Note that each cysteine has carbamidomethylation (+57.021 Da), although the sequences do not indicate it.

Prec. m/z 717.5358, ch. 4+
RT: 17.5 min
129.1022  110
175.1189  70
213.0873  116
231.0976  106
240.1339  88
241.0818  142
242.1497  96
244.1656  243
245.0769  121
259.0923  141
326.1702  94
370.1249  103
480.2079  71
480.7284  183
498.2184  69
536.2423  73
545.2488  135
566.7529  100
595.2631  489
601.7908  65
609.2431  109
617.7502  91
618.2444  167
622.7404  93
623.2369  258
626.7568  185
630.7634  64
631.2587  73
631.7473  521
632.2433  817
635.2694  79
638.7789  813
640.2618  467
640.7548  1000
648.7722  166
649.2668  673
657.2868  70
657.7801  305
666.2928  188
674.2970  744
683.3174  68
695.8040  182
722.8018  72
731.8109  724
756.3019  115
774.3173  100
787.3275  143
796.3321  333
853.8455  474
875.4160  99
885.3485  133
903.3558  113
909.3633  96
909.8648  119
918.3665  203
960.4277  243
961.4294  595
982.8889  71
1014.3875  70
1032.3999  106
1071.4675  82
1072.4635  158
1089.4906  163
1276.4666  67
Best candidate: EKEEEEEEEDEDASGGDQDQEERR (confidence 99%)
Mods: none
Precursor mass error: +0.3 ppm
Explained intensity: 39%
Backbone bonds with an ion: 12 of 23
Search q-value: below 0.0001
From protein: Double-strand-break repair protein rad21 homolog (Rad21, Q61550)
Neutral mass: 2866.114 Da
Stretches of unproven order: E1-E6, G16-D17, Q18-R23
Fragment annotation: y1 175.1189 | b2-H2O 240.1339 | y7^2 480.7284 | b4-H2O 498.2184 | y9^2 566.7529 | y10^2 595.2631 | y11^2 638.7789 | y12^2 674.2970 | y13-H2O^2 722.8018 | y13^2 731.8109 | b6-H2O 756.3019 | b6 774.3173 | y14-H2O^2 787.3275 | y14^2 796.3321 | y15^2 853.8455 | b7-H2O 885.3485 | b7 903.3558 | y16-H2O^2 909.3633 | y16-H2O^2 M+1 909.8648 | y16^2 918.3665 | y17^2 982.8889 | b8-H2O 1014.3875 | b8 1032.3999 | b10 1276.4666

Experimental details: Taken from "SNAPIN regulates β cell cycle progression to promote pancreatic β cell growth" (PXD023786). Species: Mus musculus. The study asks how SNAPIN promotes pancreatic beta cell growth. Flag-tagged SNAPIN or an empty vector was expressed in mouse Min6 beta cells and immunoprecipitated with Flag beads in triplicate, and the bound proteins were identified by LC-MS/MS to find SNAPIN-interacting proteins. Recorded for this sample: strain: Min6; material: pancreatic beta cell line cells; treatment: anti-Flag pull-down; extract: Flag immunoprecipitation eluate. Enzyme used for proteolysis: trypsin. Fragmentation: HCD; instrument: Orbitrap Fusion Lumos.